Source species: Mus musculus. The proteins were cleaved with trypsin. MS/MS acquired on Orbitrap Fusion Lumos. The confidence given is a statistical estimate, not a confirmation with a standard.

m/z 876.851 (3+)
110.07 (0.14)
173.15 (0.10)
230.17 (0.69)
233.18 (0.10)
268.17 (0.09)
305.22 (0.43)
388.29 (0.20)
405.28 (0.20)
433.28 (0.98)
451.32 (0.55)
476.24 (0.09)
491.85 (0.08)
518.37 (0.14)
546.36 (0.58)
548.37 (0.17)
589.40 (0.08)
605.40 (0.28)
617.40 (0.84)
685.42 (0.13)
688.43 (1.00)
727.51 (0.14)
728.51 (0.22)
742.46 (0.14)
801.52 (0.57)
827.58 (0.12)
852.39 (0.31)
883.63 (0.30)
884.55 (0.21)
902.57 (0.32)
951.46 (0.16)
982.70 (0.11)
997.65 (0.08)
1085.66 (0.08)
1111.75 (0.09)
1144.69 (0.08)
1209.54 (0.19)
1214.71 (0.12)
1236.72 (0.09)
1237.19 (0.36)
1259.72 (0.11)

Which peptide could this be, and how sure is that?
{"(+304.21)-QLAALTLEDEEEVK(+304.21)K(+304.21)": 0.99}

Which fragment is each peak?
688.43 (b4), 433.28 (b1), 617.40 (b3), 546.36 (b2), 801.52 (b5), 451.32 (y1), 305.22 (intact tag), 902.57 (b6), 883.63 (y2), 884.55 (b6-H2O), 405.28 (a1), 518.37 (a2), 685.42 (y6++), 1259.72 (b9), 982.70 (y3), 1111.75 (y4), 589.40 (a3), 491.85 (y3++), 997.65 (b7-H2O), 1144.69 (b8)
Looks chimeric with: (+304.21)-DTSEDVEELVEPVAAHGPK(+304.21) (3+, m/z 877.46): 548.37 (y2), 605.40 (y3), 742.46 (y4), 852.39 (b5), 951.46 (b6)